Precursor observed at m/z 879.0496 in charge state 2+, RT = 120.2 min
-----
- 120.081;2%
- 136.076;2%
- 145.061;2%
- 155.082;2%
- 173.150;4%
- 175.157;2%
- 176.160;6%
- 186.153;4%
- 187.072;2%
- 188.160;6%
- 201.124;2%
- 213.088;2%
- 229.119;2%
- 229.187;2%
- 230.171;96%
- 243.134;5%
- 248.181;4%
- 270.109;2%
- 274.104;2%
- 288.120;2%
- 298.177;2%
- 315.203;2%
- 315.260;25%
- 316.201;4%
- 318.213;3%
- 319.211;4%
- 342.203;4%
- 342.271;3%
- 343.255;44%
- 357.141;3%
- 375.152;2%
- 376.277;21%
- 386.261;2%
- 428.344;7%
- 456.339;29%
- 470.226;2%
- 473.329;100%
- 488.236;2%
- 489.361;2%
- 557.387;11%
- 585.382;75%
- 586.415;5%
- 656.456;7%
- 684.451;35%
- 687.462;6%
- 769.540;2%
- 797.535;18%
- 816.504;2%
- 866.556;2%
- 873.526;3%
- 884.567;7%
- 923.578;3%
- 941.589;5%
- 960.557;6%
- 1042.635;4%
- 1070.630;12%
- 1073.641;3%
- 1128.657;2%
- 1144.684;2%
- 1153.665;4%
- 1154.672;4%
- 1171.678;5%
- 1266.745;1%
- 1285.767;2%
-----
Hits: {"[TMT6plex]-LLEVLSGETLPK[TMT6plex]": "secure"}
Modified residues: a TMT 6/10/11-plex tag on the N-terminus and a TMT 6/10/11-plex tag on K12; Theoretical neutral mass: 1756.0752 Da; Explained intensity: 89%; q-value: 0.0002; Neutral mass: 1756.085 Da
Assigned peaks: 473.329 y2 | 230.171 whole tag | 585.382 b3 | 343.255 b1 | 684.451 b4 | 456.339 b2 | 315.260 a1 | 376.277 y1 | 797.535 b5 | 1070.630 b8 | 557.387 a3 | 656.456 a4 | 428.344 a2 | 884.567 b6 | 960.557 y7 | 687.462 y4 | 243.134 int LE | 586.415 y3 | 1171.678 b9 | 941.589 b7 | 1154.672 b9-H2O isotope | 1153.665 b9-H2O | 342.203 int LEV | 1042.635 a8 | 1073.641 y8 | 873.526 y6 | 923.578 b7-H2O | 187.072 int GE | 201.124 int LS | 145.061 int SG | 229.119 int EV | 866.556 b6-H2O | 816.504 y5 | 270.109 int GET-H2O | 375.152 int SGET | 274.104 int SGE | 769.540 a5 | 288.120 int GET | 1266.745 b10-H2O

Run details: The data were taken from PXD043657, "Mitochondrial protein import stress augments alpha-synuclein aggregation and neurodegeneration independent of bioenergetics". Material from Mus musculus was analysed. Recorded for this sample: material: spinal cord, Triton X-100 insoluble fraction; extract: 0.5% Triton X-100 insoluble fraction. Digestion: trypsin. The measurements were made on Orbitrap Fusion Lumos.